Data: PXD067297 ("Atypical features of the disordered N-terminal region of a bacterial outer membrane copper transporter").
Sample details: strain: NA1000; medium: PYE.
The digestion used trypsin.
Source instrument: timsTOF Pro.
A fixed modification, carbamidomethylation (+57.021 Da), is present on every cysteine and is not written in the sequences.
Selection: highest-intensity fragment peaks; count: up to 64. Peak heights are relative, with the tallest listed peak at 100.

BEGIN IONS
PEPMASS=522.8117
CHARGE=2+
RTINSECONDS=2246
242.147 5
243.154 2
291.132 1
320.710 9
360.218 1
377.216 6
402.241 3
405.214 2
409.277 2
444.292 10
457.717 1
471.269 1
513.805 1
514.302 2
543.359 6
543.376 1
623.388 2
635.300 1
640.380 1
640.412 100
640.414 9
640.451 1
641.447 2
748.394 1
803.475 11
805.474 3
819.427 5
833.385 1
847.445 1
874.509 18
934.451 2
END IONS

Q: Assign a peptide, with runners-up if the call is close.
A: {"GLAYPVLVGR": 0.99}

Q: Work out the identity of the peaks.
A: 242.147 [b3] | 320.710 [y6²⁺] | 377.216 [a4] | 402.241 [y7²⁺] | 405.214 [b4] | 409.277 [internal-PVLV] | 444.292 [y4] | 513.805 [parent-H2O²⁺] | 514.302 [parent-NH3²⁺] | 543.359 [y5] | 623.388 [y6-NH3] | 640.414 [y6] | 803.475 [y7] | 874.509 [y8]